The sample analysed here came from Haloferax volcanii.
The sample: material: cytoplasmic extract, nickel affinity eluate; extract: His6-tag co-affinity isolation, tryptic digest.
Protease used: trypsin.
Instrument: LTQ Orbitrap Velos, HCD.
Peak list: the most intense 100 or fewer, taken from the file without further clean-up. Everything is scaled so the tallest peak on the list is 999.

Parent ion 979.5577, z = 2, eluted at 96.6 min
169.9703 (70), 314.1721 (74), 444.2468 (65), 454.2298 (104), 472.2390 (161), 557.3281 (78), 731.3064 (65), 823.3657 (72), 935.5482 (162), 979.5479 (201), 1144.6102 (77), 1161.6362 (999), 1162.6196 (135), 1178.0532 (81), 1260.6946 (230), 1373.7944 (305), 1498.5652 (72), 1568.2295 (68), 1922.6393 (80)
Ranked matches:
* LGTAEIIVPEAPHLTGLAR (prob. 0.90)
Backbone bonds with an ion: 5 of 18; Order not shown by the fragments: L1-E5, P9-E10, A11-R19
Peak identities:
314.1721  internal AEI
444.2468  a5
454.2298  b5-H2O
472.2390  b5
935.5482  y9
1144.6102  y11-NH3
1161.6362  y11
1260.6946  y12
1373.7944  y13